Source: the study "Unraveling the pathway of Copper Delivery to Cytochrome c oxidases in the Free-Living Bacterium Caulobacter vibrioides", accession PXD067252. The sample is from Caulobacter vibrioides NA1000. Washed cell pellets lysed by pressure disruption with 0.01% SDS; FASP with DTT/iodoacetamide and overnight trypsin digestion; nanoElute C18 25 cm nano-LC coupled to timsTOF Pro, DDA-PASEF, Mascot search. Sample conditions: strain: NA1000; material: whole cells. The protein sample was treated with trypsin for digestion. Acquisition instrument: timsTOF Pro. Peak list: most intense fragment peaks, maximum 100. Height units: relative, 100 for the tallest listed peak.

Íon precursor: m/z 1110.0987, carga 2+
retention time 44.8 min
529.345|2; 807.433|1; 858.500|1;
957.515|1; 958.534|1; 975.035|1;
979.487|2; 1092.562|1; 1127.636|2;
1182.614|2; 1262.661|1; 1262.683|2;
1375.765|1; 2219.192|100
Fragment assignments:
- y5, 529.345
- y7, 807.433
- y9, 979.487
- y10, 1092.562
- y12, 1262.683
- y13, 1375.765
- b9, 957.515
- b11, 1127.636
- prec, 2219.192
Peptide: TGLSKDELIAVIGDYDGIAIR (high)
Mods: none | Elemental formula: C98H163N25O33 | Theoretical neutral mass: 2218.1845 Da | Mass error: -0.8 ppm | Bonds covered: 6 of 20 | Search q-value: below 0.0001 | Protein's organism: Caulobacter vibrioides | Observed mass: 2218.183 Da | Residues whose order the peaks leave open: T1-L8, A10-V11, G13-D14, Y15-D16, G17-R21